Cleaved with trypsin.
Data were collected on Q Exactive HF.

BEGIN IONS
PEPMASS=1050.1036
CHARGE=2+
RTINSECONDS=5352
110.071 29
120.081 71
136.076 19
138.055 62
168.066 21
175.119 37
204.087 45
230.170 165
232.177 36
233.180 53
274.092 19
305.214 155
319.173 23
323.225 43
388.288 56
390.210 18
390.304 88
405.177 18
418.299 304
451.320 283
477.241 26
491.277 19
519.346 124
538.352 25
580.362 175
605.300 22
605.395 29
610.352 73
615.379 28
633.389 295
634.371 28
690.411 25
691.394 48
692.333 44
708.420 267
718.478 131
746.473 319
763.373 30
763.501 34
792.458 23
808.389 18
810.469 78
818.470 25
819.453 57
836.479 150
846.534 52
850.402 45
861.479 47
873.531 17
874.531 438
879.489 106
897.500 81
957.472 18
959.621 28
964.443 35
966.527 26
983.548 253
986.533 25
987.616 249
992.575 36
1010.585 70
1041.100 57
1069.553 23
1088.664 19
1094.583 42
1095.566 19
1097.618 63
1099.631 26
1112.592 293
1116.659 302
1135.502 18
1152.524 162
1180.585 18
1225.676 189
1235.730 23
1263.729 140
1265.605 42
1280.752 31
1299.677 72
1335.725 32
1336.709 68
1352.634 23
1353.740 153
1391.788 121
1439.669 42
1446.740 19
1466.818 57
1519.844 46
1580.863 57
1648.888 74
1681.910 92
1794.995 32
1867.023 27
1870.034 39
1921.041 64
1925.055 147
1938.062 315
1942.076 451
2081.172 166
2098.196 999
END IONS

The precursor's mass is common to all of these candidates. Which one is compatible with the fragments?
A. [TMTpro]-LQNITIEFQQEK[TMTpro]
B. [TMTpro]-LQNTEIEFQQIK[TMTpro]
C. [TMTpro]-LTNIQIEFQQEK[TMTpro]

C; [TMTpro]-LTNIQIEFQQEK[TMTpro]. b and y ions with a match: 16 for A, 4 for B and 22 for C.

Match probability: 0.99
Matched peaks:
451.320 → y1
580.362 → y2
708.420 → y3
836.479 → y4
983.548 → y5
1112.592 → y6
1225.676 → y7
1353.740 → y8
1466.818 → y9
1580.863 → y10
1681.910 → y11
418.299 → b1
519.346 → b2
633.389 → b3
746.473 → b4
874.531 → b5
987.616 → b6
1116.659 → b7
1263.729 → b8
1391.788 → b9
1519.844 → b10
1648.888 → b11
690.411 → y3-18
691.394 → y3-17
818.470 → y4-18
819.453 → y4-17
966.527 → y5-17
1094.583 → y6-18
1095.566 → y6-17
1335.725 → y8-18
1336.709 → y8-17
615.379 → b3-18
1099.631 → b7-17
390.304 → a1
605.395 → a3
718.478 → a4
846.534 → a5
959.621 → a6
1088.664 → a7
1235.730 → a8
1041.100 → parent-18(2+)
405.177 → int(EFQ)
120.081 → imm. F
305.214 → intact tag